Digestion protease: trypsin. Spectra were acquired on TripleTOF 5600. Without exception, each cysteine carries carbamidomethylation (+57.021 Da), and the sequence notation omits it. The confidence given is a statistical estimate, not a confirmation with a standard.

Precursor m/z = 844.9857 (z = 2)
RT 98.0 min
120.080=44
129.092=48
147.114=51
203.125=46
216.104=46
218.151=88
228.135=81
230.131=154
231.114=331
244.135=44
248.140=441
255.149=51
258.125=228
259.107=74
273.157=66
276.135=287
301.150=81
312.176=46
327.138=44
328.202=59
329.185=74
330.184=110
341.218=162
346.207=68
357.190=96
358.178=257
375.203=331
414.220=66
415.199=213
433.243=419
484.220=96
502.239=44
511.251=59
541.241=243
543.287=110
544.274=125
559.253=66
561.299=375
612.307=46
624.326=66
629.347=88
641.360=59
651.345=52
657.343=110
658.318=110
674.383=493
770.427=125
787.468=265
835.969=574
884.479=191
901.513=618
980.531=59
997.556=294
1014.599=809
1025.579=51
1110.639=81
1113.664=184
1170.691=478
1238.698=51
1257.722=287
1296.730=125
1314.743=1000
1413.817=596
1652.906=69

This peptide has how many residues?
16 amino acid residues.

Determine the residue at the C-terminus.
K, lysine.

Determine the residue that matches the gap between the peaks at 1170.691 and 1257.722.
The match is serine (S): gap 87.031, residue mass 87.032.

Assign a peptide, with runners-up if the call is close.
{"QFVGSGVLNLLQSQAK": "99%"}

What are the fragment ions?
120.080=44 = immonium F
129.092=48 = ?
147.114=51 = y1
203.125=46 = ?
216.104=46 = ?
218.151=88 = y2
228.135=81 = int LN
230.131=154 = ?
231.114=331 = ?
244.135=44 = ?
248.140=441 = a2
255.149=51 = ?
258.125=228 = b2-H2O
259.107=74 = b2-NH3
273.157=66 = ?
276.135=287 = b2
301.150=81 = int VGSG
312.176=46 = ?
327.138=44 = ?
328.202=59 = y3-H2O
329.185=74 = y3-NH3
330.184=110 = ?
341.218=162 = int LNL
346.207=68 = y3
357.190=96 = b3-H2O
358.178=257 = b3-NH3
375.203=331 = b3
414.220=66 = b4-H2O
415.199=213 = b4-NH3
433.243=419 = y4
484.220=96 = ?
502.239=44 = b5-NH3
511.251=59 = ?
541.241=243 = ?
543.287=110 = y5-H2O
544.274=125 = y5-NH3
559.253=66 = b6-NH3
561.299=375 = y5
612.307=46 = ?
624.326=66 = ?
629.347=88 = ?
641.360=59 = ?
651.345=52 = ?
657.343=110 = b7-H2O
658.318=110 = b7-NH3
674.383=493 = y6
770.427=125 = b8-H2O
787.468=265 = y7
835.969=574 = precursor-H2O²⁺
884.479=191 = b9-H2O
901.513=618 = y8
980.531=59 = ?
997.556=294 = b10-H2O
1014.599=809 = y9
1025.579=51 = ?
1110.639=81 = b11-H2O
1113.664=184 = y10
1170.691=478 = y11
1238.698=51 = b12-H2O
1257.722=287 = y12
1296.730=125 = y13-H2O
1314.743=1000 = y13
1413.817=596 = y14
1652.906=69 = ?

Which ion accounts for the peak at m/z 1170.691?
Identity of m/z 1170.691: y11 - the last 11 residues (GVLNLLQSQAK), charge 1+.

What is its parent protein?
Gamma-tubulin complex component 2 (GCP2, Q9C5H9), residues 200 to 215 (shared; other genes: 3).

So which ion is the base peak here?
The peak at m/z 1314.743 comes from y13, that is, the last 13 residues (GSGVLNLLQSQAK), charge 1+.